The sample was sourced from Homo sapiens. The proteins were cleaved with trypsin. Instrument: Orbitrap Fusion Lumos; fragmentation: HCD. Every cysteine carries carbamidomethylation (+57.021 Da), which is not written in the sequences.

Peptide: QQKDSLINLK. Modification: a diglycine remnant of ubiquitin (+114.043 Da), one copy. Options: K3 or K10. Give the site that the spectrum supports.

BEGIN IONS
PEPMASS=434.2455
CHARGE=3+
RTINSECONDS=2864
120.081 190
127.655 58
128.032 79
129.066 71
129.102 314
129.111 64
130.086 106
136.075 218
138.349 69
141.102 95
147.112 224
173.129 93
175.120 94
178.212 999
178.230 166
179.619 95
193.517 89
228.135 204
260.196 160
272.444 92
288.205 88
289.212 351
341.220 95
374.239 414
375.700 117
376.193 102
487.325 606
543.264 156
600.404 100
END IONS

K3 is the modified position, so the peptide reads QQK[GG]DSLINLK. Putting the modification on K3 matches y1 at 147.112, y2 at 260.196 and y4 at 487.325; putting it on K10 does not.

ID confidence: 99%
What each peak is:
y4: 487.325
y3: 374.239
y1-H2O: 129.102
y1: 147.112
y2: 260.196
y1-NH3: 130.086
y5: 600.404
int(LIN): 341.220